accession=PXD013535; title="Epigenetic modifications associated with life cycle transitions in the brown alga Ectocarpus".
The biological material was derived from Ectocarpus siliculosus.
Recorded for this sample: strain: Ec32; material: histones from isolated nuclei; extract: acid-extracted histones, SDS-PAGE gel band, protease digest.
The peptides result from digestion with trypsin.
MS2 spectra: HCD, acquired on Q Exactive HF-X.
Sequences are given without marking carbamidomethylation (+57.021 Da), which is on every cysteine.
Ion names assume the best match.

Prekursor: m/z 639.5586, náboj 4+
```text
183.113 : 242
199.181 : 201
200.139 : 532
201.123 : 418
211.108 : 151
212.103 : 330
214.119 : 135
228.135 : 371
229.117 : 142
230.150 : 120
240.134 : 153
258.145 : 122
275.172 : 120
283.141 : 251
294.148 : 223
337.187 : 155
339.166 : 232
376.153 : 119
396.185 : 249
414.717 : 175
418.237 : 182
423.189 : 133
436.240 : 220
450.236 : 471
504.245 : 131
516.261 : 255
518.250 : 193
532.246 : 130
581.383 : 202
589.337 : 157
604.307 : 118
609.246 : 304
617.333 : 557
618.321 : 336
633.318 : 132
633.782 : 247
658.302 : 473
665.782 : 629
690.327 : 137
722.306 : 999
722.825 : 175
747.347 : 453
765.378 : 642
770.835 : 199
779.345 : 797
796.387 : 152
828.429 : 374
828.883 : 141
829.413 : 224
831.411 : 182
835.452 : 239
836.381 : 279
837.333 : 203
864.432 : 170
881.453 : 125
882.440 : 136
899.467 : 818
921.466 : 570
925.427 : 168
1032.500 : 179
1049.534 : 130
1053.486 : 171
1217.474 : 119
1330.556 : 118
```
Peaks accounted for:
294.148  y2 +M(+15.99)K
423.189  y3 +E
722.306  y6 +PSD
837.333  y7 +D
1217.474  y10 +ENH
609.246  y10 2+
1330.556  y11 +L
665.782  y11 2+
779.345  y13 2+ +NI
828.883  y14 2+ +V
617.333  b5
828.429  b7 +PN
414.717  b7 2+
899.467  b8 +A
450.236  b8 2+
230.150  y2-CH4SO
658.302  y6-CH4SO
633.782  y11-CH4SO 2+
747.347  y13-CH4SO 2+
770.835  y13-NH3 2+
881.453  b8-H2O
882.440  b8-NH3
589.337  a5
283.141  internal PNA
376.153  internal EM(+15.99)V
504.245  internal KEM(+15.99)V
Match: LKEM(+15.99)VPNAVNILENHDPSDEM(+15.99)K
Chance of being right: 0.90
Modified residues: oxidation on M4 and oxidation on M21
Formula: C107H175N29O39S2
Monoisotopic mass: 2554.2043 Da
Mass error: +0.4 ppm
Protein's organism: Ectocarpus siliculosus
Observed mass: 2554.205 Da